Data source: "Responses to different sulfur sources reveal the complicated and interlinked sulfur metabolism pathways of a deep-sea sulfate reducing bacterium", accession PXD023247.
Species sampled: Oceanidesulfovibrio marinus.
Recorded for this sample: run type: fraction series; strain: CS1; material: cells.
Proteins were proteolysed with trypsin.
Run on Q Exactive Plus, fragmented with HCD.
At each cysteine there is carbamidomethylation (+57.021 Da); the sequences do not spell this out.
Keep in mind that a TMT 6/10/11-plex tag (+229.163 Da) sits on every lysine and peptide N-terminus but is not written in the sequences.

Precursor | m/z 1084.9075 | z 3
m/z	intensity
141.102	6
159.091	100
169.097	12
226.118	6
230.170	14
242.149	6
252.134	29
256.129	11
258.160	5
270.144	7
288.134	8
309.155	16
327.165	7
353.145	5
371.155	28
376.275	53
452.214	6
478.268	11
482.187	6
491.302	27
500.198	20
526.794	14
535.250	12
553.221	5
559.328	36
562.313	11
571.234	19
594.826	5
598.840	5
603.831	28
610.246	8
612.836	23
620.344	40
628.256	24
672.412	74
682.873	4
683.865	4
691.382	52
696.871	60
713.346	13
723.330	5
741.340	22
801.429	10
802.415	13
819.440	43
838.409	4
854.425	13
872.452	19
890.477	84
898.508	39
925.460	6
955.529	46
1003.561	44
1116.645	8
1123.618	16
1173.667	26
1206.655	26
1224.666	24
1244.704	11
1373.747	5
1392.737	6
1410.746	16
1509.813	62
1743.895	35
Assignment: TLDLPEGPATWVPASDEAGLLAQAEDK
Reliability: confident, 99%
Modified residues: only the fixed ones
Monoisotopic mass: 3251.6967 Da
Intensity explained: 78%
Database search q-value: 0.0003
Specificity: one end was not made by the enzyme
Residues whose order the peaks leave open: T1-D3, P5-E6, P8-A9, P13-D16
Explained peaks: y1 = 376.28; y2 = 491.30; y3 = 620.34; y4 = 691.38; y5 = 819.44; y6 = 890.48; y7 = 1003.56; y8 = 1116.65; y9 = 1173.67; y10 = 1244.70; y11 = 1373.75; y15 = 1743.90; y15++ = 872.45; b3 = 559.33; b4 = 672.41; b6 = 898.51; b7 = 955.53; b9 = 1123.62; b10 = 1224.67; b11 = 1410.75; b12 = 1509.81; y5-H2O = 801.43; y5-NH3 = 802.42; b10-H2O = 1206.66; b11-H2O = 1392.74; internal PA-CO = 141.10; internal PA = 169.10; internal GPA = 226.12; internal AGL = 242.15; internal PAT-H2O = 252.13; internal PAS = 256.13; internal PAT = 270.14; internal TW = 288.13; internal GPAT = 327.17; internal PASD = 371.16; internal PEGPA = 452.21; internal PASDE = 500.20; internal PASDEA = 571.23; immonium W = 159.09; tag ion = 230.17